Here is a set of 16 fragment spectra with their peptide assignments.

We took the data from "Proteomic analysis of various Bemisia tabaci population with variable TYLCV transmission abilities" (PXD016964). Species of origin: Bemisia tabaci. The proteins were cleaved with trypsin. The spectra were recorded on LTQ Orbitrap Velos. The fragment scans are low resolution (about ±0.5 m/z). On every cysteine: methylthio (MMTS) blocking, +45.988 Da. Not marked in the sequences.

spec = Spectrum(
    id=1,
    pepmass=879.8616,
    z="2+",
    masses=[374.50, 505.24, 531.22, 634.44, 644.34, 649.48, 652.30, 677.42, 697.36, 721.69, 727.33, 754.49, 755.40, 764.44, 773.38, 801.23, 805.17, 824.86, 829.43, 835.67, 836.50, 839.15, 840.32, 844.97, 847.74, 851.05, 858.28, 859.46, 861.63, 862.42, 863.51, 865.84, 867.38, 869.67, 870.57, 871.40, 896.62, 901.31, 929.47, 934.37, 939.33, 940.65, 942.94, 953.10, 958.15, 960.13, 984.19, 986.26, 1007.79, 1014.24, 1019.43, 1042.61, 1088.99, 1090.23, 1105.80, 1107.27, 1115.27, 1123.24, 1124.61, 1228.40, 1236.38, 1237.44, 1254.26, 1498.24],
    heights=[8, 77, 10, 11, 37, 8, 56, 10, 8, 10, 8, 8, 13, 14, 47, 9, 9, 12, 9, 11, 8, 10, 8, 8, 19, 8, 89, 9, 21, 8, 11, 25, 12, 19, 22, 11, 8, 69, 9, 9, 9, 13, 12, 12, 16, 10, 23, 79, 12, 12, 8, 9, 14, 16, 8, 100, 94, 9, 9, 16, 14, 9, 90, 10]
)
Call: WESQIEQGCFPM[+15.9949]EL
Confidence: 0.99
Peak labels: 505.24 = y4+, 531.22 = b4+, 644.34 = b5+, 652.30 = y5+, 755.40 = b6-H2O+, 773.38 = b6+, 801.23 = y6+, 858.28 = y7+, 859.46 = y7+ 13C, 870.57 = parent-H2O++, 901.31 = b7+, 958.15 = b8+, 986.26 = y8+, 1090.23 = b9-NH3+, 1107.27 = b9+, 1115.27 = y9+, 1228.40 = y10+, 1236.38 = b10-H2O+, 1237.44 = b10-H2O+ 13C, 1254.26 = b10+

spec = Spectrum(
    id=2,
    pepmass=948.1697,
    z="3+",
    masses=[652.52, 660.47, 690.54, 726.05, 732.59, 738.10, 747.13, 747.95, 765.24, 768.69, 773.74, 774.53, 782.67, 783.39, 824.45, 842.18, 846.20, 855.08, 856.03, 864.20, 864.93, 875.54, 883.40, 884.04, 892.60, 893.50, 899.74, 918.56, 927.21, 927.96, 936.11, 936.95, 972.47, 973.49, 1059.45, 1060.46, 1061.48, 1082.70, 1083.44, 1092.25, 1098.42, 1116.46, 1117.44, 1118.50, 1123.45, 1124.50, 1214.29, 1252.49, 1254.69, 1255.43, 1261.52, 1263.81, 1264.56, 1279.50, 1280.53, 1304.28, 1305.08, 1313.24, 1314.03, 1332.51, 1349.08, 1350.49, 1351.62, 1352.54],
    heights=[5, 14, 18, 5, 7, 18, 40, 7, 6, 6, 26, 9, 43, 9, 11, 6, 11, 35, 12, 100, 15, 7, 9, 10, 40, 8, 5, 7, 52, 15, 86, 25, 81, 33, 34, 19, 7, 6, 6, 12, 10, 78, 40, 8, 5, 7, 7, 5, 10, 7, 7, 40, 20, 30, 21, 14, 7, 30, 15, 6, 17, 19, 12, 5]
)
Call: ATSPRPLTPMAQQIAYGSPTNPFVVAK
Confidence: 0.99
Peak labels: 690.54 = b13++, 747.13 = b14++, 782.67 = b15++, 824.45 = b8+, 864.20 = b16++, 883.40 = b17-H2O++, 892.60 = b17++, 936.11 = b18++, 972.47 = y9+, 973.49 = y9+ 13C, 1059.45 = y10+, 1092.25 = b21++, 1098.42 = y11-H2O+, 1116.46 = y11+, 1117.44 = y11+ 13C, 1123.45 = b11+, 1254.69 = b24-H2O++, 1261.52 = y12-H2O+, 1263.81 = b24++, 1279.50 = y12+, 1280.53 = y12+ 13C, 1304.28 = b25-H2O++, 1313.24 = b25++, 1349.08 = b26++, 1350.49 = y13+, 1351.62 = y13+ 13C

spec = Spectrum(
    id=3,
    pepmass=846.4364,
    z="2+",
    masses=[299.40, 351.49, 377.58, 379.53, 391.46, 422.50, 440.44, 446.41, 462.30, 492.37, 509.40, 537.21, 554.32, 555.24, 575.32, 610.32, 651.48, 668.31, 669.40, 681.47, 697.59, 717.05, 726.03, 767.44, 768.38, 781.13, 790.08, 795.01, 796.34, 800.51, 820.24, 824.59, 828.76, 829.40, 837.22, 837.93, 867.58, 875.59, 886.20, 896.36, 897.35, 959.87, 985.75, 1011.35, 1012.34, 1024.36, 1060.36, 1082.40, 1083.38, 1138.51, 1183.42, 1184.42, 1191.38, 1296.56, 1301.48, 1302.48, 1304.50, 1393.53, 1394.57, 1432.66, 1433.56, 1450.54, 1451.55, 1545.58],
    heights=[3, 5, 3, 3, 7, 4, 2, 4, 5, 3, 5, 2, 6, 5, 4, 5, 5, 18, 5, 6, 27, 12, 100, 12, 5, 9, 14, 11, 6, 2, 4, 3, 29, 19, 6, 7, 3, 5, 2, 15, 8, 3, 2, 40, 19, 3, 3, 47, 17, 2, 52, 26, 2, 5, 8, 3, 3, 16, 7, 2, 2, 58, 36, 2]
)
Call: LQGPITADEVNYMLK
Confidence: 0.99
Peak labels: 537.21 = y4-NH3+, 554.32 = y4+, 610.32 = b6+, 668.31 = y5+, 669.40 = y5+ 13C, 681.47 = b7+, 697.59 = y12++, 726.03 = y13++, 767.44 = y6+, 790.08 = y14++, 796.34 = b8+, 896.36 = y7+, 897.35 = y7+ 13C, 1011.35 = y8+, 1012.34 = y8+ 13C, 1024.36 = b10+, 1082.40 = y9+, 1083.38 = y9+ 13C, 1138.51 = b11+, 1183.42 = y10+, 1184.42 = y10+ 13C, 1296.56 = y11+, 1301.48 = b12+, 1302.48 = b12+ 13C, 1393.53 = y12+, 1394.57 = y12+ 13C, 1433.56 = y13-NH3+, 1450.54 = y13+, 1451.55 = y13+ 13C, 1545.58 = b14+

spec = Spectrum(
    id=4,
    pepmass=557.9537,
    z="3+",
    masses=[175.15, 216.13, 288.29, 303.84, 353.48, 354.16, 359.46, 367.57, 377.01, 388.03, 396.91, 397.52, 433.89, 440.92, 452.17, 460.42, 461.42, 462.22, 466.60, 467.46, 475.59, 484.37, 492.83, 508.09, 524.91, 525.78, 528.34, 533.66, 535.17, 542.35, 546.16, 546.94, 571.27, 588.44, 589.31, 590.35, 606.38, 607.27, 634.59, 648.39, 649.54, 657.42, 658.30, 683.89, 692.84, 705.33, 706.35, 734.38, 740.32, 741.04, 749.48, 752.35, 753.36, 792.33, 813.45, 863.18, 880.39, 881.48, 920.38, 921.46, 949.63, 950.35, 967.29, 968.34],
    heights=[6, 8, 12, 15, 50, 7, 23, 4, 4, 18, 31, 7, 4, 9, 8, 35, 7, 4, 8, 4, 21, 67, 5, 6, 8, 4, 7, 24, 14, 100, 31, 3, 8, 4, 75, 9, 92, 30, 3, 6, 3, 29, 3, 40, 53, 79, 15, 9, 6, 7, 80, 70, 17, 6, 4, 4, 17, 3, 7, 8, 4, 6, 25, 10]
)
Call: HSAAPAAVSQYETALR
Confidence: 0.99
Peak labels: 175.15 = y1+, 288.29 = y2+, 303.84 = b7++, 353.48 = b8++, 396.91 = b9++, 440.92 = y7++, 460.42 = y4+ or b10++, 484.37 = y8++, 524.91 = y9-H2O++, 535.17 = b6+, 542.35 = b11++, 571.27 = y5-H2O+, 589.31 = y5+, 590.35 = y5+ 13C, 606.38 = b7+, 607.27 = b7+ 13C, 657.42 = b13++, 683.89 = b14-H2O++, 692.84 = b14++, 705.33 = b8+, 706.35 = b8+ 13C, 734.38 = y6-H2O+, 740.32 = b15-H2O++, 749.48 = b15++, 752.35 = y6+, 753.36 = y6+ 13C, 792.33 = b9+, 880.39 = y7+, 881.48 = y7+ 13C, 920.38 = b10+

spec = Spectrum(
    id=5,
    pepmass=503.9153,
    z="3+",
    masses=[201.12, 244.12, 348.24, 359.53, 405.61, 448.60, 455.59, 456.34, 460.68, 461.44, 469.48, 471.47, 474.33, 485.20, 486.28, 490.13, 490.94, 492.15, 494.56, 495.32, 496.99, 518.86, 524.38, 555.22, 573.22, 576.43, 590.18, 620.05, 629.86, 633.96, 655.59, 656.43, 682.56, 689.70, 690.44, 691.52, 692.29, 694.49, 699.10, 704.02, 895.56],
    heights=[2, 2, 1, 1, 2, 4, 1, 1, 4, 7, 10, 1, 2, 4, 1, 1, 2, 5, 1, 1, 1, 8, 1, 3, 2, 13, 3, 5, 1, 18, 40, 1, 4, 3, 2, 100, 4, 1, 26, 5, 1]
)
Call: GADDDVQDGLVHIR
Confidence: 0.99
Peak labels: 469.48 = y8++, 518.86 = y9++, 555.22 = b6-H2O+, 576.43 = y10++, 633.96 = y11++, 682.56 = y12-H2O++, 691.52 = y12++

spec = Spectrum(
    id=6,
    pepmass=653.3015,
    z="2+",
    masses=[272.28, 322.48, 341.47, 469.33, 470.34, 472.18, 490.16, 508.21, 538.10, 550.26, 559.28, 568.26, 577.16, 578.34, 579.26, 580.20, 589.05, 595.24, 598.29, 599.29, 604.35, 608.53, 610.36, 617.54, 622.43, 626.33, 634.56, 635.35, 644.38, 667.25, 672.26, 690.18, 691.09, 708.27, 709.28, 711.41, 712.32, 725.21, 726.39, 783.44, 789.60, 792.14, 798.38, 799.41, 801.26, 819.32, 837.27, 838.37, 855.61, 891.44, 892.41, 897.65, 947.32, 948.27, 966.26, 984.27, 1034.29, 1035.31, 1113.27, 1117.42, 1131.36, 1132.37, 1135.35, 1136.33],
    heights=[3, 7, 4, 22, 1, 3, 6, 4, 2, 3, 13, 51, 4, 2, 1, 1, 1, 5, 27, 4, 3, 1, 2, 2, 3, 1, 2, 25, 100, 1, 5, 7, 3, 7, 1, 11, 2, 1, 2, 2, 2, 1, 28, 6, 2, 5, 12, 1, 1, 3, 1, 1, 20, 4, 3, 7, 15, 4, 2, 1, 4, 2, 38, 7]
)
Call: AVTSCSLEFFR
Confidence: 0.99
Peak labels: 272.28 = b3+, 469.33 = y3+, 470.34 = y3+ 13C, 490.16 = b5-H2O+, 508.21 = b5+, 559.28 = y9-H2O++, 568.26 = y9++, 577.16 = b6-H2O+, 578.34 = b6-H2O+ 13C, 595.24 = b6+, 598.29 = y4+, 599.29 = y4+ 13C, 644.38 = parent-H2O++, 690.18 = b7-H2O+, 691.09 = b7-H2O+ 13C, 708.27 = b7+, 709.28 = b7+ 13C, 711.41 = y5+, 712.32 = y5+ 13C, 798.38 = y6+, 799.41 = y6+ 13C, 819.32 = b8-H2O+, 837.27 = b8+, 838.37 = b8+ 13C, 947.32 = y7+, 948.27 = y7+ 13C, 966.26 = b9-H2O+, 984.27 = b9+, 1034.29 = y8+, 1035.31 = y8+ 13C, 1131.36 = b10+, 1132.37 = b10+ 13C, 1135.35 = y9+, 1136.33 = y9+ 13C

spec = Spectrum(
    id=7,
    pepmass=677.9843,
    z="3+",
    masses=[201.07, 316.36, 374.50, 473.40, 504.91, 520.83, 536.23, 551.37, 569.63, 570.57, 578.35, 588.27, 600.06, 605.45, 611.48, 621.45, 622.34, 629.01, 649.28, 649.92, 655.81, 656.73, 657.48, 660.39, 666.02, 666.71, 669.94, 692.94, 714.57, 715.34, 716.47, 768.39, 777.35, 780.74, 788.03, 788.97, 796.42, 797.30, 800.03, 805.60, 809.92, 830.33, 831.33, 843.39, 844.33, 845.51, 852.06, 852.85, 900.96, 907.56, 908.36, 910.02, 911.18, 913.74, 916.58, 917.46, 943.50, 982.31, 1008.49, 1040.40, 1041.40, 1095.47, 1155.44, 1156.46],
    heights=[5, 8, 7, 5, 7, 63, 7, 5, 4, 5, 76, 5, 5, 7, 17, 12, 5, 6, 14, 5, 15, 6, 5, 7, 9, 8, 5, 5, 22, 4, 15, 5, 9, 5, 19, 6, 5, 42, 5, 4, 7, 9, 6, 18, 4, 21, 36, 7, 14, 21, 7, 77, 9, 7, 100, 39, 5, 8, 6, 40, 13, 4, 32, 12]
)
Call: SLEQM[+15.9949]GETTKNDMGAYIK
Confidence: 0.98
Peak labels: 201.07 = b2+, 551.37 = y5+, 588.27 = b5-NH3+, 611.48 = y16+++, 621.45 = y11++, 649.28 = y17+++, 714.57 = y13++, 788.03 = y14++, 797.30 = y7+, 805.60 = b15++, 852.06 = y15++, 907.56 = y16-H2O++, 916.58 = y16++, 943.50 = b17++

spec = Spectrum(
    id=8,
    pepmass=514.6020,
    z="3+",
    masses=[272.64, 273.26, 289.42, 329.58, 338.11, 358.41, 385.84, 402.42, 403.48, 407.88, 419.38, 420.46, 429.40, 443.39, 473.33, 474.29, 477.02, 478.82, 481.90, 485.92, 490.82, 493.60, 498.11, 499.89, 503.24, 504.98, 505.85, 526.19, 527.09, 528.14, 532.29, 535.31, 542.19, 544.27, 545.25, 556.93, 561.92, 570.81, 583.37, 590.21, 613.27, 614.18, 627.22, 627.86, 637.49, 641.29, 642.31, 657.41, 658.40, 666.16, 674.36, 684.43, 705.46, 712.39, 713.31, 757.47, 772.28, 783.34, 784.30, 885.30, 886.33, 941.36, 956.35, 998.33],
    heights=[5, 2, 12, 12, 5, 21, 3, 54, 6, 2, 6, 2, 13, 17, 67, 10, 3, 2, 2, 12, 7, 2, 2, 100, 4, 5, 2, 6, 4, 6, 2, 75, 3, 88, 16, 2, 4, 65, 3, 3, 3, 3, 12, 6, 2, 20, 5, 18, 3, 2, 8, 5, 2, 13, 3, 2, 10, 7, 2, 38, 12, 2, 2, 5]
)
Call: DGGKPSDDLLAAINR
Confidence: 0.99
Peak labels: 272.64 = y5++, 289.42 = y2+, 329.58 = b7++ or y6++, 358.41 = b4+, 385.84 = y7++, 402.42 = y3+, 403.48 = y3+ 13C, 443.39 = b9++ or y8++, 473.33 = y4+, 474.29 = y4+ 13C, 499.89 = b10++, 535.31 = b11++, 542.19 = b6+, 544.27 = y5+, 545.25 = y5+ 13C, 570.81 = b12++, 627.22 = b13++, 657.41 = y6+ or b7+, 684.43 = b14++, 772.28 = b8+, 885.30 = b9+ or y8+

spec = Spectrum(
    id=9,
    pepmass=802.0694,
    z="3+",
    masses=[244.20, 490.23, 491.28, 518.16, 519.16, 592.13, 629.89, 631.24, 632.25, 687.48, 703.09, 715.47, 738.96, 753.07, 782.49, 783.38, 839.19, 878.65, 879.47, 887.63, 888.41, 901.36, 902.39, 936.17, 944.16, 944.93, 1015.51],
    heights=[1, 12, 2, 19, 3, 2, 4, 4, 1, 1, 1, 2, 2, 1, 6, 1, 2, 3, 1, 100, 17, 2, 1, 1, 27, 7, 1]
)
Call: [-17.0265]-QYGWLPISAMHHVADLLNMPK
Confidence: 0.99
Peak labels: 490.23 = a4+, 518.16 = b4+, 519.16 = b4+ 13C, 631.24 = b5+, 632.25 = b5+ 13C, 715.47 = y6+, 782.49 = y14++, 878.65 = y16-H2O++, 887.63 = y16++, 901.36 = y8+, 902.39 = y8+ 13C, 944.16 = y17++

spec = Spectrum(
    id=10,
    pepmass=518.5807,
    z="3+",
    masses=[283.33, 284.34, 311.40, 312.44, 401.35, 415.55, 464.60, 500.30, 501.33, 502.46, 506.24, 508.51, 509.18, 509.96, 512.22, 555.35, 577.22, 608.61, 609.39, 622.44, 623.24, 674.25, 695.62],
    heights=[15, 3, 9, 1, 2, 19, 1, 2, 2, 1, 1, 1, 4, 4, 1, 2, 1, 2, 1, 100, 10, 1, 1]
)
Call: YFPEPEKFDPER
Confidence: 0.90
Peak labels: 283.33 = a2+, 311.40 = b2+, 401.35 = y3+, 415.55 = y10+++, 622.44 = y10++

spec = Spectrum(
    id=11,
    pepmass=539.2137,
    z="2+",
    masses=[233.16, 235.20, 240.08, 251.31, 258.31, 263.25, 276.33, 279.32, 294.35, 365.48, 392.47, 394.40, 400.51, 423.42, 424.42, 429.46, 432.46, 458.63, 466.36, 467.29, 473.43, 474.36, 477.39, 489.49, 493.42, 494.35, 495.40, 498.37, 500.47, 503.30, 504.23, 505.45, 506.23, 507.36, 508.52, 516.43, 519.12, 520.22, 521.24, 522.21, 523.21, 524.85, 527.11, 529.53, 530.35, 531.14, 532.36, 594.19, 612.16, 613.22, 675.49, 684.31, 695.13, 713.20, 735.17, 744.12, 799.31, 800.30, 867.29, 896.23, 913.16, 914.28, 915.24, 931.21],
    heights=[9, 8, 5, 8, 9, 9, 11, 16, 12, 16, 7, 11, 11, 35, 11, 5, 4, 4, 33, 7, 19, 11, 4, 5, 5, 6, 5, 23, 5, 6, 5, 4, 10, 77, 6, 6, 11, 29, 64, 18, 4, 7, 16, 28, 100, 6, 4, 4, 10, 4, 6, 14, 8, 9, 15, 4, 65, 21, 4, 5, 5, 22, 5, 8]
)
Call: YDDM[+15.9949]ATAM[+15.9949]K
Confidence: 0.99
Peak labels: 251.31 = a2+, 276.33 = y2-H2O+, 279.32 = b2+, 294.35 = y2+, 365.48 = y3+, 394.40 = b3+, 400.51 = y7++, 466.36 = y4+, 467.29 = y4+ 13C, 530.35 = parent-H2O++, 594.19 = b5-H2O+, 612.16 = b5+, 613.22 = b5+ 13C, 684.31 = y6+, 713.20 = b6+, 799.31 = y7+, 800.30 = y7+ 13C

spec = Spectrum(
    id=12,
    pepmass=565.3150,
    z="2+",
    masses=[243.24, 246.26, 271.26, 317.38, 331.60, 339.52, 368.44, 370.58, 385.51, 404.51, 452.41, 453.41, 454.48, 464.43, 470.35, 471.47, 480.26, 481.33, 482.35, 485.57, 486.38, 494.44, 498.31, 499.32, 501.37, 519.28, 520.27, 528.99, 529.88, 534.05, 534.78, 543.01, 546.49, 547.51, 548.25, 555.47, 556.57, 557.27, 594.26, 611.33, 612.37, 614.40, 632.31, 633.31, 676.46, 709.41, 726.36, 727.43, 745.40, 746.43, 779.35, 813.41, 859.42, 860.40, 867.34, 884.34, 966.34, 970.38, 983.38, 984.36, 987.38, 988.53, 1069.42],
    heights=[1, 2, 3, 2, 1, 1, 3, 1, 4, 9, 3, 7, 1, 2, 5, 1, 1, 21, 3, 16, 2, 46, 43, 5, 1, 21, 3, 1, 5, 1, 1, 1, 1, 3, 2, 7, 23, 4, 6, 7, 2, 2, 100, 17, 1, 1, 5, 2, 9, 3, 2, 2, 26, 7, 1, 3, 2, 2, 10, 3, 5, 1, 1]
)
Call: AAQNIIDSAVK
Confidence: 0.99
Peak labels: 271.26 = b3+, 404.51 = y4+, 470.35 = a5+, 481.33 = b5-NH3+, 482.35 = b5-NH3+ 13C, 485.57 = y9-H2O++, 494.44 = y9++, 498.31 = b5+, 499.32 = b5+ 13C, 519.28 = y5+, 520.27 = y5+ 13C, 529.88 = y10++, 556.57 = parent-H2O++, 594.26 = b6-NH3+, 611.33 = b6+, 612.37 = b6+ 13C, 614.40 = y6-H2O+, 632.31 = y6+, 633.31 = y6+ 13C, 726.36 = b7+, 745.40 = y7+, 746.43 = y7+ 13C, 859.42 = y8+, 860.40 = y8+ 13C, 884.34 = b9+, 970.38 = y9-NH3+, 983.38 = b10+, 984.36 = b10+ 13C, 987.38 = y9+, 988.53 = y9+ 13C

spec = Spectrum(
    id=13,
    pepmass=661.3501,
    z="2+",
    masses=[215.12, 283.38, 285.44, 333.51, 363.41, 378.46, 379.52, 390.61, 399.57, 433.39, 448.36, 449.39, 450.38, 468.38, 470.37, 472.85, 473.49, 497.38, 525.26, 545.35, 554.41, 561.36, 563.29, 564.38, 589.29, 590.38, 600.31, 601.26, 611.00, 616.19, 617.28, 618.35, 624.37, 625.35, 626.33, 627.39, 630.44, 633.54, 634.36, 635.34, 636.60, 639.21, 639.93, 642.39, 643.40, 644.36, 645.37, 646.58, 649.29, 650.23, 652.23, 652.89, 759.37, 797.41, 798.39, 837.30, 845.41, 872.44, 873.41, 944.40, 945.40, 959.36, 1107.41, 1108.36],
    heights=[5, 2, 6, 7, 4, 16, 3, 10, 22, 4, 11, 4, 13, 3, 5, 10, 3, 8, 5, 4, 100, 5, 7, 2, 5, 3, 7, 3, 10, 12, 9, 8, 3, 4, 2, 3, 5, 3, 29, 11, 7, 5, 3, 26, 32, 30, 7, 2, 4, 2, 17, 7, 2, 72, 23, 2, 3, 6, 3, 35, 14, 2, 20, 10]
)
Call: TLYFHPLSSTR
Confidence: 0.99
Peak labels: 215.12 = b2+, 378.46 = b3+, 379.52 = b3+ 13C, 399.57 = y7++, 450.38 = y4+, 472.85 = y8++, 497.38 = a4+, 525.26 = b4+, 554.41 = y9++, 563.29 = y5+, 564.38 = y5+ 13C, 611.00 = y10++, 634.36 = a5+, 642.39 = y6-H2O+, 643.40 = y6-NH3+, 652.23 = parent-H2O++, 759.37 = b6+, 797.41 = y7+, 798.39 = y7+ 13C, 872.44 = b7+, 873.41 = b7+ 13C, 944.40 = y8+, 945.40 = y8+ 13C, 959.36 = b8+, 1107.41 = y9+, 1108.36 = y9+ 13C

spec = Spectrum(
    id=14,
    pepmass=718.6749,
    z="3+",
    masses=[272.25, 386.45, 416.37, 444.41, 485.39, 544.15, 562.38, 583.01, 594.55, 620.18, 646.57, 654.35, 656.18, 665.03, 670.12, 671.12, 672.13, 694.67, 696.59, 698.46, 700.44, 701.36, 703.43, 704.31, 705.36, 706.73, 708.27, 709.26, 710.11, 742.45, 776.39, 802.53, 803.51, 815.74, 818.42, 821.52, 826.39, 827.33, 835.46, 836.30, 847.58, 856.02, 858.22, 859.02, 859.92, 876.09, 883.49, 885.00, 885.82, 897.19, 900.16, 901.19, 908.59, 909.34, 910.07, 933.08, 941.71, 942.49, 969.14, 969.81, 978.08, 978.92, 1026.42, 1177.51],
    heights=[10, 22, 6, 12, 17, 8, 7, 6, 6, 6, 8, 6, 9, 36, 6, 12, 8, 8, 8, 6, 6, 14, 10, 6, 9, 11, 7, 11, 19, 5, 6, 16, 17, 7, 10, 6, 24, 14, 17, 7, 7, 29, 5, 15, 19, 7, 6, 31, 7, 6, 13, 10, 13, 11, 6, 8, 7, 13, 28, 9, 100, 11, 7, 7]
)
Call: AQPFPDGLAEDIDNGEVNPR
Confidence: 0.99
Peak labels: 272.25 = y2+, 386.45 = y3+, 444.41 = b4+, 485.39 = y4+, 562.38 = b11-H2O++, 654.35 = y6-NH3+, 656.18 = b6+ or y12-H2O++, 665.03 = y12++, 742.45 = b14++, 826.39 = b8+, 827.33 = b8+ 13C, 835.46 = b16++, 856.02 = y16++, 876.09 = b17-H2O++, 883.49 = y8-NH3+, 885.00 = b17++, 933.08 = b18-H2O++, 969.14 = y18-H2O++, 978.08 = y18++, 1026.42 = b10+

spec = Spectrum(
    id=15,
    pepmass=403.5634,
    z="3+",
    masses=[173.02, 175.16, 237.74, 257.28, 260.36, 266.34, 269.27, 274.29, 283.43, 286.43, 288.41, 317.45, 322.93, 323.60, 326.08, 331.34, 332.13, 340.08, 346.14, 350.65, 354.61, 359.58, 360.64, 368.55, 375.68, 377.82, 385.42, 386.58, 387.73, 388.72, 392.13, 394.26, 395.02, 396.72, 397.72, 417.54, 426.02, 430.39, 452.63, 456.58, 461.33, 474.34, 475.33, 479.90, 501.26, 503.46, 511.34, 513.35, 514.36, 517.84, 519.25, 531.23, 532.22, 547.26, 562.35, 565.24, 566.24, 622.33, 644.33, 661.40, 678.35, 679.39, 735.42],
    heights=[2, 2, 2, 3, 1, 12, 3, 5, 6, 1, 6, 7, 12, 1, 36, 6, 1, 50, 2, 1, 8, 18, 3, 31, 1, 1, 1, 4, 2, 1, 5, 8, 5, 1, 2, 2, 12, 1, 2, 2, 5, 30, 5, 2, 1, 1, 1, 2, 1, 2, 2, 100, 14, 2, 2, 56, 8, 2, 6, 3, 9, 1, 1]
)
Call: IHVSQIGDALR
Confidence: 0.99
Peak labels: 266.34 = y5++, 322.93 = y6++, 340.08 = b6++, 359.58 = b7-H2O++ or b7-NH3++, 368.55 = b7++, 426.02 = b8++, 461.33 = b9++, 474.34 = y4+, 475.33 = y4+ 13C, 517.84 = b10++, 531.23 = y5+, 532.22 = y5+ 13C, 547.26 = b5-H2O+, 565.24 = b5+, 566.24 = b5+ 13C, 644.33 = y6+, 678.35 = b6+, 679.39 = b6+ 13C

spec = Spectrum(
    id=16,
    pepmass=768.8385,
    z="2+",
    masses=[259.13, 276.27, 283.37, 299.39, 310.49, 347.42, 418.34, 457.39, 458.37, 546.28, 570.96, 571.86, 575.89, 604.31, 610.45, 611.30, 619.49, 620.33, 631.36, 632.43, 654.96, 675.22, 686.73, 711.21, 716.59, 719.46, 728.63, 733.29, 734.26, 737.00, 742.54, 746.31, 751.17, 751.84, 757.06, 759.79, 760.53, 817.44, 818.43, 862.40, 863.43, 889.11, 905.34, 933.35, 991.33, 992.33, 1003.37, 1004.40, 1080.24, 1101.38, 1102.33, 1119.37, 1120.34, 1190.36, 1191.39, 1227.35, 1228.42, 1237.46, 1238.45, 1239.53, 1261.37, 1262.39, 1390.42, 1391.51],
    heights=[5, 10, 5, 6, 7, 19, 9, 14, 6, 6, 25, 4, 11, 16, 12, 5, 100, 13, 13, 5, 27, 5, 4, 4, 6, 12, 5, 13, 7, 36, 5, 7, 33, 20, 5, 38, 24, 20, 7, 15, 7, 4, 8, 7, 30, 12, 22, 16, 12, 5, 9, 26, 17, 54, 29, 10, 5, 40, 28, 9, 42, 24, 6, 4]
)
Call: M[+15.9949]QAAQEEEFFYK
Confidence: 0.99
Peak labels: 259.13 = b2-NH3+, 276.27 = b2+, 418.34 = b4+, 457.39 = y3+, 546.28 = b5+, 604.31 = y4+, 631.36 = y10++, 675.22 = b6+, 733.29 = y5+, 734.26 = y5+ 13C, 759.79 = parent-H2O++, 862.40 = y6+, 863.43 = y6+ 13C, 905.34 = a8+, 933.35 = b8+, 991.33 = y7+, 992.33 = y7+ 13C, 1080.24 = b9+, 1101.38 = y8-H2O+, 1102.33 = y8-NH3+, 1119.37 = y8+, 1120.34 = y8+ 13C, 1190.36 = y9+, 1191.39 = y9+ 13C, 1227.35 = b10+, 1228.42 = b10+ 13C, 1261.37 = y10+, 1262.39 = y10+ 13C, 1390.42 = b11+, 1391.51 = b11+ 13C